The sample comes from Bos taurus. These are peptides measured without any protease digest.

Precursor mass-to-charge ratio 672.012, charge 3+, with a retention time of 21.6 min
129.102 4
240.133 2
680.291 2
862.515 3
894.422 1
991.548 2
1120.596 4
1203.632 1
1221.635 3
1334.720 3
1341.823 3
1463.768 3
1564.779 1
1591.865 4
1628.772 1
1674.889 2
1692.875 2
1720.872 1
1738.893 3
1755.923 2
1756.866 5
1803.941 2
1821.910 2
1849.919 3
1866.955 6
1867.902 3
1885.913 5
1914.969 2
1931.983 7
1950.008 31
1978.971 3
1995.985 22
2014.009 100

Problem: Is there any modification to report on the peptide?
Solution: Yes, oxidation on M14.

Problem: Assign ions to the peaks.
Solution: 680.291 y5+; 894.422 y7+ +TI; 1628.772 y13+; 1756.866 y14+ +K; 1885.913 y15+ +E; 862.515 b7+; 991.548 b8+ +E; 1120.596 b9+ +E; 1221.635 b10+ +T; 1334.720 b11+ +I; 1463.768 b12+ +E; 1591.865 b13+ +K; 1738.893 b14+ +M[+15.9949]; 1866.955 b15+ +Q; 1564.779 y13-CH4SO+; 1692.875 y14-CH4SO+; 1821.910 y15-CH4SO+; 1867.902 y15-H2O+; 240.133 b2-H2O+; 1203.632 b10-H2O+; 1674.889 b14-CH4SO+; 1720.872 b14-H2O+; 1849.919 b15-NH3+; 2014.009 p+

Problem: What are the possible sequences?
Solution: {"KEKGKYKEETIEKM[+15.9949]QE": "99%"}

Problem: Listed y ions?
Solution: y5, y7, y13, y14 and y15.

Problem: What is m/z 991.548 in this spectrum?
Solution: Peak m/z 991.548 -> b8+: the first 8 residues (KEKGKYKE), charge 1+.

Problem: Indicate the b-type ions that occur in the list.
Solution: b7, b8, b9, b10, b11, b12, b13, b14 and b15.